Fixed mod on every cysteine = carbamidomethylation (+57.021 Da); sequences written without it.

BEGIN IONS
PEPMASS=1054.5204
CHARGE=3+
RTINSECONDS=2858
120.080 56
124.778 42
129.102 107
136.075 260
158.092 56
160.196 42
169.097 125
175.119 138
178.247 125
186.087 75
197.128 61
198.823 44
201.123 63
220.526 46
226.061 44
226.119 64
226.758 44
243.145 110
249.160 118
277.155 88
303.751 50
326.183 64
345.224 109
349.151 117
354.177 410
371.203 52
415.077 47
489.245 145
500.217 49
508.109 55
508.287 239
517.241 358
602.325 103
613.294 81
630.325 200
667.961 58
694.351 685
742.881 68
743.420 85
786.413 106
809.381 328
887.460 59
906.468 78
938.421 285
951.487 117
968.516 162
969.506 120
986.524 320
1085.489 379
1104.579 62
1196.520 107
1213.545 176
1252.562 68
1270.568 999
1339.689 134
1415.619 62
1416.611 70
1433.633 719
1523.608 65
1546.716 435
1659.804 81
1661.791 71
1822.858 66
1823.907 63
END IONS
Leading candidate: GTKNGNTITVPAGQYILYGQFEDGEYGIR
Est. probability: 99%
Close rivals: n/a
Modifications: none | Elemental formula: C141H213N37O46 | Precursor mass error: -2.3 ppm | Share of listed intensity explained: 82% | Bonds covered: 16 of 28 | Measured neutral mass: 3160.539 Da
Peaks accounted for:
120.080,F immonium
136.075,Y immonium
158.092,y1-NH3
169.097,internal-PA
175.119,y1
186.087,internal-GQ
197.128,internal-VP
201.123,internal-TV
226.119,internal-PAG
243.145,internal-KN
249.160,internal-YI-CO
277.155,internal-YI
345.224,y3
349.151,internal-GQY
354.177,internal-PAGQ
508.287,y4
517.241,internal-PAGQY
630.325,internal-PAGQYI
694.351,y6
742.881,b15-H2O²⁺
786.413,b8
809.381,y7
887.460,b9
938.421,y8
968.516,b10-H2O
969.506,b10-NH3
986.524,b10
1085.489,y9
1196.520,y10-NH3
1213.545,y10
1252.562,y11-H2O
1270.568,y11
1339.689,b14
1415.619,y12-H2O
1416.611,y12-NH3
1433.633,y12
1546.716,y13
1659.804,y14
1822.858,y15

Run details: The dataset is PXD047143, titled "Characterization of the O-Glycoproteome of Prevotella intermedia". The biological source of the sample is Prevotella intermedia ATCC 25611 = DSM 20706. Experimental condition: strain: ATCC 25611. Cleavage enzyme: trypsin. Instrument | Orbitrap Fusion Lumos.